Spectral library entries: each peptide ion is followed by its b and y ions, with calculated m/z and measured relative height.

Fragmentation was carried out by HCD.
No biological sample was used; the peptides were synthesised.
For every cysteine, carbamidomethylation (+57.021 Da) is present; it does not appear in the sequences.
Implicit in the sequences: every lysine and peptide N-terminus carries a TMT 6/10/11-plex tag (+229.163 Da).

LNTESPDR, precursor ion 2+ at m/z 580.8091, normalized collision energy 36
175.119; 100 <y1>
290.146; 4 <y2>
343.254; 22 <b1>
387.199; 7 <y3>
457.297; 11 <b2>
474.231; 42 <y4>
558.345; 12 <b3>
687.387; 49 <b4>
774.419; 46 <b5>
818.364; 27 <y7>
986.499; 63 <b7>

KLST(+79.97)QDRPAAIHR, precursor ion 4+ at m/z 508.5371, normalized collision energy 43
175.119; 100 <y1>
294.218; 18 <b1++>
312.178; 10 <y2>
332.698; 8 <y6++>
350.760; 20 <b2++>
394.276; 6 <b3++>
410.749; 21 <y7++>
425.262; 9 <y3>
468.262; 4 <y8++>
496.299; 15 <y4>
567.336; 20 <y5>
664.389; 69 <y6>

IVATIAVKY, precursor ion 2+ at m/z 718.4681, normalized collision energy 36
182.081; 3 <y1>
343.254; 100 <b1>
442.323; 59 <b2>
513.360; 44 <b3>
539.339; 59 <y2>
614.407; 64 <b4>
627.931; 41 <b8++>
638.407; 38 <y3>
709.445; 85 <y4>
727.492; 40 <b5>
798.529; 64 <b6>
822.529; 30 <y5>
897.597; 39 <b7>
923.576; 40 <y6>
994.613; 61 <y7>
1093.682; 75 <y8>

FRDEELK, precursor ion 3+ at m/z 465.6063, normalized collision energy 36
245.184; 3 <y2++>
267.173; 11 <b2++>
324.687; 40 <b3++>
376.276; 100 <y1>
389.208; 22 <b4++>
453.730; 31 <b5++>
489.360; 65 <y2>
509.790; 4 <y6++>
510.272; 9 <b6++>
533.340; 4 <b2>
618.402; 44 <y3>
648.367; 8 <b3>
747.445; 15 <y4>
777.409; 2 <b4>
862.472; 9 <y5>
906.452; 10 <b5>
1019.536; 5 <b6>

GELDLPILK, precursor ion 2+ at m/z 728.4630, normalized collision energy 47
287.192; 38 <b1>
376.276; 27 <y1>
416.234; 36 <b2>
489.360; 19 <y2>
529.318; 11 <b3>
602.444; 3 <y3>
644.345; 100 <b4>
699.497; 16 <y4>
757.429; 13 <b5>
812.581; 3 <y5>
854.482; 6 <b6>
967.566; 1 <b7>

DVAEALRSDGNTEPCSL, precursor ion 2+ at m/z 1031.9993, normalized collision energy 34
132.102; 3 <y1>
219.134; 6 <y2>
345.197; 100 <b1>
379.165; 26 <y3>
444.266; 30 <b2>
476.217; 71 <y4>
515.303; 26 <b3>
536.303; 2 <b8++>
593.817; 87 <b9++>
605.260; 1 <y5>
622.328; 5 <b10++>
644.345; 40 <b4>
679.349; 13 <b11++>
715.382; 38 <b5>
729.873; 11 <b12++>
794.394; 72 <b13++>
828.466; 18 <b6>
842.921; 14 <b14++>
922.936; 13 <b15++>
966.452; 14 <b16++>
984.568; 2 <b7>
1186.627; 18 <b9>
1348.616; 4 <y12>
1357.691; 4 <b11>
1419.653; 9 <y13>
1458.739; 3 <b12>
1548.696; 5 <y14>
1587.781; 22 <b13>
1619.733; 7 <y15>
1718.801; 8 <y16>